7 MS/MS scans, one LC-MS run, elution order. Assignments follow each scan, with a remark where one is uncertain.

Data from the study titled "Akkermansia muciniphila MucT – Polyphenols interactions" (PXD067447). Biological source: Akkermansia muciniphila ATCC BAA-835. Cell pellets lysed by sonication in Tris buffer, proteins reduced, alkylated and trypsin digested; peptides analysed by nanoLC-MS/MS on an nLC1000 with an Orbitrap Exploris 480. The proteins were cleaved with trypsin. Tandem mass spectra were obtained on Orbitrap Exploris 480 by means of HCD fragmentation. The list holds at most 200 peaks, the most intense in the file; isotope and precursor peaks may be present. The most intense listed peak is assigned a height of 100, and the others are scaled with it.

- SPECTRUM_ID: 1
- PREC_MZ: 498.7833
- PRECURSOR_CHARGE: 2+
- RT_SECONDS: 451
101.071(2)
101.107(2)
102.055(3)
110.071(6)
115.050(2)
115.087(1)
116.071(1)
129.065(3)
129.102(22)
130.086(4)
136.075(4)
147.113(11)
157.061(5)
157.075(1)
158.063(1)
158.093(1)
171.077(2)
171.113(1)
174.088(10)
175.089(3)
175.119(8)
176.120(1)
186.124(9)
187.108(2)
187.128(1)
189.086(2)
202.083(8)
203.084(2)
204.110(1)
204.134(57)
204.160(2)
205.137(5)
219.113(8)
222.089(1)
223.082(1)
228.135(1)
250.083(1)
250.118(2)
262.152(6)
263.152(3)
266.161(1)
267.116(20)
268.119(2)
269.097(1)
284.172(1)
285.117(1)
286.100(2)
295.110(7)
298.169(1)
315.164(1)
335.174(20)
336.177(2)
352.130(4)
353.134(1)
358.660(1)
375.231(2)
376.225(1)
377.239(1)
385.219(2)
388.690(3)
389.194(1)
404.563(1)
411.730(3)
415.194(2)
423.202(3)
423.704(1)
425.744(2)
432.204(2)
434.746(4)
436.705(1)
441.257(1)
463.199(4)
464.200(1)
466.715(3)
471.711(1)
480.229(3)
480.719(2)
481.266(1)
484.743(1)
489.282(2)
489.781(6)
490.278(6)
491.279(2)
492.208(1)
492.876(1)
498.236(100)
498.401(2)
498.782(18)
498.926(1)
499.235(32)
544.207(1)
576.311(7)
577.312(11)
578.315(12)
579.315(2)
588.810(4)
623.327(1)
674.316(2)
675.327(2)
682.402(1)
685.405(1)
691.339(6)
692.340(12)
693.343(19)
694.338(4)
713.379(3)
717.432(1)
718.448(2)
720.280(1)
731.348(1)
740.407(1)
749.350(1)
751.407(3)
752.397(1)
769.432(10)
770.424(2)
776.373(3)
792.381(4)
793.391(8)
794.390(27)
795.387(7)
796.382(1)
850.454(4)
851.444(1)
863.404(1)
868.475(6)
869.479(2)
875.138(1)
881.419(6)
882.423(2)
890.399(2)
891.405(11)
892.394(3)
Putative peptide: GAVSIREHK (weak)
Fragment ions:
ion	m/z
y1	147.11
y2	284.17
y5	682.40
y6	769.43
y6(2+)	385.22
b2	129.07
b3	228.14
b4	315.16
b8	850.45
y1-H2O	129.10
y1-NH3	130.09
y2-H2O	266.16
y6-NH3	752.40
y7-H2O(2+)	425.74
a2	101.07
prec-H2O(2+)	489.78
prec(2+)	498.78
immonium K	101.11
immonium E	102.06
immonium H	110.07
prec-H2O(2+) isotope	490.28

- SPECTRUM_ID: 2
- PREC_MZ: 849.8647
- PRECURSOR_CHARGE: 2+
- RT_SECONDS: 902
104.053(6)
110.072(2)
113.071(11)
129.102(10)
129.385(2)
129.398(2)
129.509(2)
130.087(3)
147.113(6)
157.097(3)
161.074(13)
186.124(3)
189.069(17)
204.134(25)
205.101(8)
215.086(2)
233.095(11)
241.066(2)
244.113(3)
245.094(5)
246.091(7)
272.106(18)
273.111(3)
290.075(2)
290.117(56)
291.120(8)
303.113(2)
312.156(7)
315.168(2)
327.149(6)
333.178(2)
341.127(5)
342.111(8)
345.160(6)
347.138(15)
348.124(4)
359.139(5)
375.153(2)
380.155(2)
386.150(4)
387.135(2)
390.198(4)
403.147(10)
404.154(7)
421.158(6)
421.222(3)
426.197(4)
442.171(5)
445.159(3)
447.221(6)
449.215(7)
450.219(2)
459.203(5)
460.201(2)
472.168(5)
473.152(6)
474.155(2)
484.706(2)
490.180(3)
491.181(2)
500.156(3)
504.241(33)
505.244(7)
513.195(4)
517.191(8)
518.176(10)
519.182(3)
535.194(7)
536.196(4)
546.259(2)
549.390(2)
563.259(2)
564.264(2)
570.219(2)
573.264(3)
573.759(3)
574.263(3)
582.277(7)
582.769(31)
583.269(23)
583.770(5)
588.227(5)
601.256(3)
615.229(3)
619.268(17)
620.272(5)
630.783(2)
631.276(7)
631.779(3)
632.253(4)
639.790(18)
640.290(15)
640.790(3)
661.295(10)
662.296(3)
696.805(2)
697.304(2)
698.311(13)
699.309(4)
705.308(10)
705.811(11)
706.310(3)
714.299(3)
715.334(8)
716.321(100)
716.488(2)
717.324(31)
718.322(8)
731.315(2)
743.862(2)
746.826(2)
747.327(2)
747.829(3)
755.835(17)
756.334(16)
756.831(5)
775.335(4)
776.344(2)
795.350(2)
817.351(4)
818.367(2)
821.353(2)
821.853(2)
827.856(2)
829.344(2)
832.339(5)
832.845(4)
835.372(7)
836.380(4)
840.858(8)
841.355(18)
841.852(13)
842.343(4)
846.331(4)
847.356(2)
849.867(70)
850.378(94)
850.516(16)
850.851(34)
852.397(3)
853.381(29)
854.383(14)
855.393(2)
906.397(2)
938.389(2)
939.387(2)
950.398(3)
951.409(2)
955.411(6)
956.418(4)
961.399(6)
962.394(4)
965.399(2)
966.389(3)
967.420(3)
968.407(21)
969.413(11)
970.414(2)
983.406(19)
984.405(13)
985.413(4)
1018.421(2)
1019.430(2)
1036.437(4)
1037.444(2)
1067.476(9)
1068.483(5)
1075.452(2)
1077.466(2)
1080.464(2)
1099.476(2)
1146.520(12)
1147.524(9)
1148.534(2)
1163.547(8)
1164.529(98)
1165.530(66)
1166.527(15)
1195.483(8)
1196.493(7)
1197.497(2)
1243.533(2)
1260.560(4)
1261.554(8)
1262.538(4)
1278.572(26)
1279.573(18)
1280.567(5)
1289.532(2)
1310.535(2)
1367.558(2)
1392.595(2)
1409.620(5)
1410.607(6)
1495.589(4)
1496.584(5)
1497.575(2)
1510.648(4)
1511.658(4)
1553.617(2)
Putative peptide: none found

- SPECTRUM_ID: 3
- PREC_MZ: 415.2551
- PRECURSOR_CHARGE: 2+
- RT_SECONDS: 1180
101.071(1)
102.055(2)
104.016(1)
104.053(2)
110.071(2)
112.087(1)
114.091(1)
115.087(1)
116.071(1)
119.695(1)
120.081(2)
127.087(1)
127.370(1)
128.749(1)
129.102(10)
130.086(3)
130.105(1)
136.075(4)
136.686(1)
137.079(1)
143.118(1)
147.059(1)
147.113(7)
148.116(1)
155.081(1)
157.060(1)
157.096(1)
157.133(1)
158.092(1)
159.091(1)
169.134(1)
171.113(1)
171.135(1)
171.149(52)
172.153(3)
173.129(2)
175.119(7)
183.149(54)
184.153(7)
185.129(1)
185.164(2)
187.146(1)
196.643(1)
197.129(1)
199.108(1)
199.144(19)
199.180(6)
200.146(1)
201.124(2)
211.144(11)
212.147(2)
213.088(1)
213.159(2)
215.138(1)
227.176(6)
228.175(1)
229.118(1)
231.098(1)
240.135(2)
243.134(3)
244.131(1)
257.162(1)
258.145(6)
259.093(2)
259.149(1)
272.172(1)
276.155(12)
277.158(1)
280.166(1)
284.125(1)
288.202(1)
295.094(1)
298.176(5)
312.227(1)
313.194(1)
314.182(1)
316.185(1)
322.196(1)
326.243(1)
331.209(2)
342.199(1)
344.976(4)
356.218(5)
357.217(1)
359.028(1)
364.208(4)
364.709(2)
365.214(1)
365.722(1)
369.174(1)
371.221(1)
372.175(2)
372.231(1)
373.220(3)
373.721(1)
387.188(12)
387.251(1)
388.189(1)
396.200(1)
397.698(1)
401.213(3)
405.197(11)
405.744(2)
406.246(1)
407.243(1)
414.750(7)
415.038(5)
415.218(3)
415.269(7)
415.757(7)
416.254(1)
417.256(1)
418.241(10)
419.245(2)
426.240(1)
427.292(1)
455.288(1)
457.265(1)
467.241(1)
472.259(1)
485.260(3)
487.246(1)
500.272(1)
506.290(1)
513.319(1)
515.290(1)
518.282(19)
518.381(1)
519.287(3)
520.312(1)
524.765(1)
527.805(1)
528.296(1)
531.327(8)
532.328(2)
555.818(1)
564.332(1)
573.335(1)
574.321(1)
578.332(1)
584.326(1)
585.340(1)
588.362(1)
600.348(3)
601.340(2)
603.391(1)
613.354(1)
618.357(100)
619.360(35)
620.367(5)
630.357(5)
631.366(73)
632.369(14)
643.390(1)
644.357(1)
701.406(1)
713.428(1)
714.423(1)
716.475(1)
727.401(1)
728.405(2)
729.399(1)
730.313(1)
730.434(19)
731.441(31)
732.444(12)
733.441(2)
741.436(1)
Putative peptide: unknown

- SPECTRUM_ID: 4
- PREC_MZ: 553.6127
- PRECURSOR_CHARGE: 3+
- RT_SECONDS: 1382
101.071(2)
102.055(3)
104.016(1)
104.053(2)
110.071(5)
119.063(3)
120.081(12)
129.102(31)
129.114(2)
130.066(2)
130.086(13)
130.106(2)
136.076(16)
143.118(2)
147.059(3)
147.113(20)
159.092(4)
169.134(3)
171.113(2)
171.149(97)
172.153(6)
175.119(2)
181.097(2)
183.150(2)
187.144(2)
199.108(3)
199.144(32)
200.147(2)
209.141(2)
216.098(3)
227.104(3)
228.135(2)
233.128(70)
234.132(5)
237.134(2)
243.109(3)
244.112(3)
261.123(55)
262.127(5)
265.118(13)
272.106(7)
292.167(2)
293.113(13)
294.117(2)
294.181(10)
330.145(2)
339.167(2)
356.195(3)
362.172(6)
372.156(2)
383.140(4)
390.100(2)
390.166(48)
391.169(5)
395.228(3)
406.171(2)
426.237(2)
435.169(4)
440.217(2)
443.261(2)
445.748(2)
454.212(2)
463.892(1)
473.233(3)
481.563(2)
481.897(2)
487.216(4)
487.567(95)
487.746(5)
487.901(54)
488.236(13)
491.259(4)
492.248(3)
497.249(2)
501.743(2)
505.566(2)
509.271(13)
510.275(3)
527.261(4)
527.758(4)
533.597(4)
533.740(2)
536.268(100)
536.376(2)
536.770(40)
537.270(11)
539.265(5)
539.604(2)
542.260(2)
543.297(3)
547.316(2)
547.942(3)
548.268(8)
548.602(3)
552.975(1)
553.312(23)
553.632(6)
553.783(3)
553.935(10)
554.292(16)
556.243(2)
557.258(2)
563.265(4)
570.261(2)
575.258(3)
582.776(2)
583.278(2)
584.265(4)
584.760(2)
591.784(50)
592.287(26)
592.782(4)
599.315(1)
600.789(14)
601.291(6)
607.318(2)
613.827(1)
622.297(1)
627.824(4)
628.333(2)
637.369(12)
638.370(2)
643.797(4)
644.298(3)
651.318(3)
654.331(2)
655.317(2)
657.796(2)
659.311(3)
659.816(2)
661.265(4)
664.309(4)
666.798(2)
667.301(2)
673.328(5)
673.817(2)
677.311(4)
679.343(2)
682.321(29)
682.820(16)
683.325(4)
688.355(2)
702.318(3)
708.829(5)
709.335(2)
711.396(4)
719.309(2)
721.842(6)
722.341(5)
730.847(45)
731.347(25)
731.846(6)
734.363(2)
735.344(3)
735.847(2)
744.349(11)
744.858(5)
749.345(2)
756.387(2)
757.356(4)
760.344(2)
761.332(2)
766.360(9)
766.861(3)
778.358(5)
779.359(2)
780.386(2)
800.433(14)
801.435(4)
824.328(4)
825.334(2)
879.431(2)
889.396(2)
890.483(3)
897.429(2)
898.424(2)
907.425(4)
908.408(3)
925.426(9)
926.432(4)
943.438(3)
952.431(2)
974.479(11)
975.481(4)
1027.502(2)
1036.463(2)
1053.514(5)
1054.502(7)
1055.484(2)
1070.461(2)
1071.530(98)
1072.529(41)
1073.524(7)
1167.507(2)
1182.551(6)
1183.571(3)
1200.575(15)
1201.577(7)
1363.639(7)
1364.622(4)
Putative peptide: no reliable match

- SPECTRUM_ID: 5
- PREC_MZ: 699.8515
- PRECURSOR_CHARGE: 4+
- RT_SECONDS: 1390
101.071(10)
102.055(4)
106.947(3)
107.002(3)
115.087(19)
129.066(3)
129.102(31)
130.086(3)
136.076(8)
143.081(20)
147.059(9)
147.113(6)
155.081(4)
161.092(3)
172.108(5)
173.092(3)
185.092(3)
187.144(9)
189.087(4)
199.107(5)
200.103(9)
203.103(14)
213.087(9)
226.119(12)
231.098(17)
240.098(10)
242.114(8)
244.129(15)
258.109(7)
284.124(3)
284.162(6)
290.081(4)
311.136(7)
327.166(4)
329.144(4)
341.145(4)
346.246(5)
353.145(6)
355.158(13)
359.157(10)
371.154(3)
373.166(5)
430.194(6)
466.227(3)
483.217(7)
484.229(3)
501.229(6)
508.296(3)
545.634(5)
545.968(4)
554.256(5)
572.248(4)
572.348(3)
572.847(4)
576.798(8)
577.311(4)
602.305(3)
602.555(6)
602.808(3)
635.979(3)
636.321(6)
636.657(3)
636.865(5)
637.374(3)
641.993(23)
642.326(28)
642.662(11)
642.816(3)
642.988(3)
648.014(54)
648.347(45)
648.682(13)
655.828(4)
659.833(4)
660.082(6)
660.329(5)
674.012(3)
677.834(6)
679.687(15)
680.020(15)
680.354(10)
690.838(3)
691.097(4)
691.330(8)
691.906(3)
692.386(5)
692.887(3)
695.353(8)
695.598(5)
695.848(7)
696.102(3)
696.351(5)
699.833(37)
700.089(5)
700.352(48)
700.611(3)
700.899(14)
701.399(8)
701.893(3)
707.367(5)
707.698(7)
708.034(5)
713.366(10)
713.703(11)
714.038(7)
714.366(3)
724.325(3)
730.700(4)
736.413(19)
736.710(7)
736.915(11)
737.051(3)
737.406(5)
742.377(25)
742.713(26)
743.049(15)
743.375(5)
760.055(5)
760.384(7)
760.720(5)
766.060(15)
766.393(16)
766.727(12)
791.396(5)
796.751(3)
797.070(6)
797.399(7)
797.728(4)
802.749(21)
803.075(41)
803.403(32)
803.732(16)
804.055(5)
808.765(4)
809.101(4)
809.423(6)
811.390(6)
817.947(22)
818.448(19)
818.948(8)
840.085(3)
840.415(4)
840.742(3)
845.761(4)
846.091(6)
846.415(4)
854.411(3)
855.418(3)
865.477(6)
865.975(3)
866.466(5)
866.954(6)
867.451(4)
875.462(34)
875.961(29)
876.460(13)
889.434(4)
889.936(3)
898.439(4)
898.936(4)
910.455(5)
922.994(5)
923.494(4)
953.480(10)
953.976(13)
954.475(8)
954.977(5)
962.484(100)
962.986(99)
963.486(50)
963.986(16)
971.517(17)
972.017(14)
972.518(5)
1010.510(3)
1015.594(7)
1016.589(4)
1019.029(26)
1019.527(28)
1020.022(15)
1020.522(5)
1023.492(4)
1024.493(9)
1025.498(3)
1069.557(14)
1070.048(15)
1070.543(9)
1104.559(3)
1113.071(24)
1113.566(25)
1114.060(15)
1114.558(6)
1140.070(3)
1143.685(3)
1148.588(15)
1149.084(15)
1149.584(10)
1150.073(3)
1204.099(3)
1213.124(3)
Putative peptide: no peptide assigned

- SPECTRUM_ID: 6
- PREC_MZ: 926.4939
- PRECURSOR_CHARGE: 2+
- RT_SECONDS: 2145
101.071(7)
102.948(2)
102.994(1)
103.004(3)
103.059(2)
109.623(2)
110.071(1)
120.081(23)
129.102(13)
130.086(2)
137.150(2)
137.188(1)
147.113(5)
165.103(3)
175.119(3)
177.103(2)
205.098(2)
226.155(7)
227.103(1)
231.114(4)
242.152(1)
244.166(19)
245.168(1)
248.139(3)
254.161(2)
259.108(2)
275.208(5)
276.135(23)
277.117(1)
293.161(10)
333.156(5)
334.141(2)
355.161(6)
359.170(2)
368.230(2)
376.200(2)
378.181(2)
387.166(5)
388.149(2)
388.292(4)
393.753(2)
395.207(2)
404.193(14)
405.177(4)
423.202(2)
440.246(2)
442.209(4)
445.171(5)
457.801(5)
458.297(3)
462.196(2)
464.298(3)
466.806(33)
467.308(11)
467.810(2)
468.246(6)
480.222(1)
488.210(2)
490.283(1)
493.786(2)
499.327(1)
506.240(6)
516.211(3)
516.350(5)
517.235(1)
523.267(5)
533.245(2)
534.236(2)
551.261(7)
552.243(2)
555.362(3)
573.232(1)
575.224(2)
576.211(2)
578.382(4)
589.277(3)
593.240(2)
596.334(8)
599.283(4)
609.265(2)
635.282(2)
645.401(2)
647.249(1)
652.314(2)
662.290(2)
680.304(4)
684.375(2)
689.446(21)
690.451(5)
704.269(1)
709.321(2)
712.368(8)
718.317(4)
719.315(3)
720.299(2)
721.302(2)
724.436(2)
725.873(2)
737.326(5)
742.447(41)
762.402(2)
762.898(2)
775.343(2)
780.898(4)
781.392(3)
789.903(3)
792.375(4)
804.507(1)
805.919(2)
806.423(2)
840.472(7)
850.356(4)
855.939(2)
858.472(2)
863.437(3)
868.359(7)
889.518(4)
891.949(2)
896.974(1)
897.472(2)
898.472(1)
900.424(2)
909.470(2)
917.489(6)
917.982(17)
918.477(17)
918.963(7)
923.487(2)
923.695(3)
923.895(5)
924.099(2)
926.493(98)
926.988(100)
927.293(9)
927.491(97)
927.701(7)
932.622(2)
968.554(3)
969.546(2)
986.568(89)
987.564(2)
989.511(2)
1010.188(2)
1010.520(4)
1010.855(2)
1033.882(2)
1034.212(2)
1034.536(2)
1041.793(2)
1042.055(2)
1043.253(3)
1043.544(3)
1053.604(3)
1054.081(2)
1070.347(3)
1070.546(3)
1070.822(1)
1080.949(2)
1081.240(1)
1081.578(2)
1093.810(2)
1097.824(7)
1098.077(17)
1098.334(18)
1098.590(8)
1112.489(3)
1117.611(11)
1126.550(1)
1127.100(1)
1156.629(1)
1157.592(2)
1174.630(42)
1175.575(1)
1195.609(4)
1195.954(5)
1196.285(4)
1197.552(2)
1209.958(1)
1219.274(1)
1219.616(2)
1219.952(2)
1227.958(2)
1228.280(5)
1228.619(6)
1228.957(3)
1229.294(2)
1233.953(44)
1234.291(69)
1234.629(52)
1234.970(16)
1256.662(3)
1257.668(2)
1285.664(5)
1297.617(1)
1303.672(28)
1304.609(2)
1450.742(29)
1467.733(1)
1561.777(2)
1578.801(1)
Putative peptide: unassigned
Several fragments fit a peptide of similar m/z: AGFQFEGMPFPEQLKK, 2+, precursor 927.46. Ions: y1 147.11, y2 275.21, b3 276.14, y3 388.29, b4 404.19, y4 516.35, b5 551.26, b6 680.30, b7 737.33, y6 742.45, y7 889.52, y8 986.57, b10 1112.49, y9 1117.61, y10 1174.63, y11 1303.67, y12 1450.74, y13 1578.80

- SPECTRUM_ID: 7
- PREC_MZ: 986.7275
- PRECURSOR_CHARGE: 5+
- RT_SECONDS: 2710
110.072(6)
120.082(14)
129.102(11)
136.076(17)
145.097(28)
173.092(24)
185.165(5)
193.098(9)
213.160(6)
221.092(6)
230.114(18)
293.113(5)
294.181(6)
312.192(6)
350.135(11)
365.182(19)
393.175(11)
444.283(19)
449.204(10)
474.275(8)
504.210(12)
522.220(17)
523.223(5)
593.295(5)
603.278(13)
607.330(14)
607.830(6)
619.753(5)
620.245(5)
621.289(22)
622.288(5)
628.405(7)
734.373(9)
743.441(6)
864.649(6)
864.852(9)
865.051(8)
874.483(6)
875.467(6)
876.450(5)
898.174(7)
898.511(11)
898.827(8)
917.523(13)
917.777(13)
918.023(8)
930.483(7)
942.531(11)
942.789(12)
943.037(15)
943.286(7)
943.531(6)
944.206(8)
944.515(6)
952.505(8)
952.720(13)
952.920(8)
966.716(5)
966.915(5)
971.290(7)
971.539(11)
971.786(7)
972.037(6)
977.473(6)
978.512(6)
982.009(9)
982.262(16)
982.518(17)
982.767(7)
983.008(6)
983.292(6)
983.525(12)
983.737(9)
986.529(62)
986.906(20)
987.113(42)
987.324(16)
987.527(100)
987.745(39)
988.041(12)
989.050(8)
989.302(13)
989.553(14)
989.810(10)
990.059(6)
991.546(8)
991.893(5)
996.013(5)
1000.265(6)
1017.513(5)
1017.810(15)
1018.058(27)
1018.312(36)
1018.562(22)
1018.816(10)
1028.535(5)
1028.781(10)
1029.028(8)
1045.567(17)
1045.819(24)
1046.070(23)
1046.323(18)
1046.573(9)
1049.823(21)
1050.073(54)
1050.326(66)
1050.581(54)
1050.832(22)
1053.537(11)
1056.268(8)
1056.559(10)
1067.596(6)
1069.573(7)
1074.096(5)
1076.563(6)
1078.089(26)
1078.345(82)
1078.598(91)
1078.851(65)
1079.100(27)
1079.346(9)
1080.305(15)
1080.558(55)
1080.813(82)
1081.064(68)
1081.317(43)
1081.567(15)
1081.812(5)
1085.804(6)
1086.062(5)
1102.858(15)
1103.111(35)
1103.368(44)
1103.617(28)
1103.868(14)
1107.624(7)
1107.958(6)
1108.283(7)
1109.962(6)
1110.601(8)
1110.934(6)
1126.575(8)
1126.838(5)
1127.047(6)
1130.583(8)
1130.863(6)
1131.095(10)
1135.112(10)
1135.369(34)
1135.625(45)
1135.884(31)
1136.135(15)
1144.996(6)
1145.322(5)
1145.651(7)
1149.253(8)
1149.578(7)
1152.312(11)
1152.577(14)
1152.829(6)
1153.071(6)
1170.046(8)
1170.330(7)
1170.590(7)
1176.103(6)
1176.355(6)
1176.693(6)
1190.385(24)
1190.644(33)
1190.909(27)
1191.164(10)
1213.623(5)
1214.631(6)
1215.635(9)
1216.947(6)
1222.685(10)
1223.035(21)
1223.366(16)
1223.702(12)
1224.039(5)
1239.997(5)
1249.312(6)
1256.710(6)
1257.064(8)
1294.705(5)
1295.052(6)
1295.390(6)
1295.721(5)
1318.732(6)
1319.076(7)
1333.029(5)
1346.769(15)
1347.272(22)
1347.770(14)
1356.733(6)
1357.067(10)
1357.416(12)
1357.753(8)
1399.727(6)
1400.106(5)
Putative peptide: no peptide assigned